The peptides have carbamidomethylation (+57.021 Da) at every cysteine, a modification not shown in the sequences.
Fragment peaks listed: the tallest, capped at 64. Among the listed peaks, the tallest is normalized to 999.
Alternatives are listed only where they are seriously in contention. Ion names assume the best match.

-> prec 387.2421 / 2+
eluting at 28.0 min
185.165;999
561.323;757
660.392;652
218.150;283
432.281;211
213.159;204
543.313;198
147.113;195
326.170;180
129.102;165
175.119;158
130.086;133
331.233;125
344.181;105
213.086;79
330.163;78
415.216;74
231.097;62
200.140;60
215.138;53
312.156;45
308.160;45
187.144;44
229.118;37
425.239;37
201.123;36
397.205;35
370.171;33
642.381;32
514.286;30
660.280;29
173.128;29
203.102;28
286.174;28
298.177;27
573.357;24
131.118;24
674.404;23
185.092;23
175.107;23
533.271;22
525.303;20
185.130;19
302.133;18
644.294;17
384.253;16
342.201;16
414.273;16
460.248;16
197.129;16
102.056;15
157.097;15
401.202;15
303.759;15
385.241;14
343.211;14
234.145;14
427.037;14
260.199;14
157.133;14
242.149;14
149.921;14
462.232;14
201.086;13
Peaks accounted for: y1+ +K (147.113); y2+ +A (218.150); y3+ +L (331.233); y4+ +T (432.281); y5+ +E (561.323); y6+ +V (660.392); b2+ +IV (213.159); b3+ +E (342.201); y1-H2O+ (129.102); y1-NH3+ (130.086); y2-H2O+ (200.140); y2-NH3+ (201.123); y4-H2O+ (414.273); y5-H2O+ (543.313); y6-H2O+ (642.381); b4-H2O+ (425.239); a2+ (185.165); LA-CO internal (157.133); LA internal (185.130); TL-CO internal (187.144); TL-H2O internal (197.129); ET-CO internal (203.102); ET-H2O internal (213.086); TL internal (215.138); VE internal (229.118); ET internal (231.097); TLA internal (286.174); VET-H2O internal (312.156); ETL-H2O internal (326.170); VET internal (330.163); ETL internal (344.181); ETLA internal (415.216); immonium E (102.056)
Likeliest peptide: IVETLAK
Certainty: firm, 99%
Modifications: none
Chemical formula: C35H64N8O11
Calculated monoisotopic mass: 772.4695 Da
Mass error: +0.2 ppm
Explained intensity: 86%
From protein: Uncharacterized protein (AXG93_1712s1150, A0A176VYW6)
Position in protein: 912-918
Protein's organism: Marchantia polymorpha
Observed mass: 772.470 Da

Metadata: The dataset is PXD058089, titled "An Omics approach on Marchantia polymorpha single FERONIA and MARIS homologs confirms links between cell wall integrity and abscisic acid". The origin of the sample is Marchantia polymorpha. Experimental condition: run type: fraction series; material: thallus with rhizoids; pooled conditions: Tak-1, Tak-2, Mpfer-1, Mpmri-1; extract: strong cation exchange fractionation; fraction: SCX fraction 5. The enzyme used for digestion was trypsin. How were the spectra acquired? On Q Exactive Plus, using HCD.